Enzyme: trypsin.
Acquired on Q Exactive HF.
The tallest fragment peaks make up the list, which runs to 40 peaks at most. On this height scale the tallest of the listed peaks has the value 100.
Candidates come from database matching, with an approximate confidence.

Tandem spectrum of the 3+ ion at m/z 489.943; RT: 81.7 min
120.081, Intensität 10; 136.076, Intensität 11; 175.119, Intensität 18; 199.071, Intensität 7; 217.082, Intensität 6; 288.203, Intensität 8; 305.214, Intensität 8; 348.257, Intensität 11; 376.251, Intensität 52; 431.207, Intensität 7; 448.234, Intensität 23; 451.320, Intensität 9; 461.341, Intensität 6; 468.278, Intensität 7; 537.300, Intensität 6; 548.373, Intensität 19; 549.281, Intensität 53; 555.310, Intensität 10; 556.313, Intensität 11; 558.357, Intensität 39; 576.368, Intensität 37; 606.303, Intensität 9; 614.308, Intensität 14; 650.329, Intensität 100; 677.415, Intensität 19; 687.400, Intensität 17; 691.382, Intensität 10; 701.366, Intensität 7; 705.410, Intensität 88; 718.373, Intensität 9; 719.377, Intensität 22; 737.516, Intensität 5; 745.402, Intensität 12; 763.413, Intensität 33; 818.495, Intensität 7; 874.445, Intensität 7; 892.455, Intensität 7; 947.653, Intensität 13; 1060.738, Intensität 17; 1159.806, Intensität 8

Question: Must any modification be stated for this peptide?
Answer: Yes, a TMTpro tag on the N-terminus and carbamidomethylation on C8.

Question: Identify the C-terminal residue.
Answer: The residue is arginine (R).

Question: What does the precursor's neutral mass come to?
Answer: 1466.807 Da; that is (m/z − 1.00728) times 3.

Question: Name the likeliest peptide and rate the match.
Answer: [+304.2071]-ALSELTTC[+57.0215]LR
Match confidence: confident, 99%

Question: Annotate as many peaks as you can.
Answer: 175.119 -> y1 | 199.071 -> internal-SE-H2O | 217.082 -> internal-SE | 288.203 -> y2 | 305.214 -> tag ion | 348.257 -> a1 | 376.251 -> b1 | 431.207 -> y3-NH3 | 448.234 -> y3 | 461.341 -> a2 | 548.373 -> a3 | 549.281 -> y4 | 558.357 -> b3-H2O | 576.368 -> b3 | 650.329 -> y5 | 677.415 -> a4 | 687.400 -> b4-H2O | 705.410 -> b4 | 745.402 -> y6-H2O | 763.413 -> y6 | 818.495 -> b5 | 874.445 -> y7-H2O | 892.455 -> y7

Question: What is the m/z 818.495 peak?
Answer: m/z 818.495 is due to b5, that is, the first 5 residues (ALSEL), charge 1+.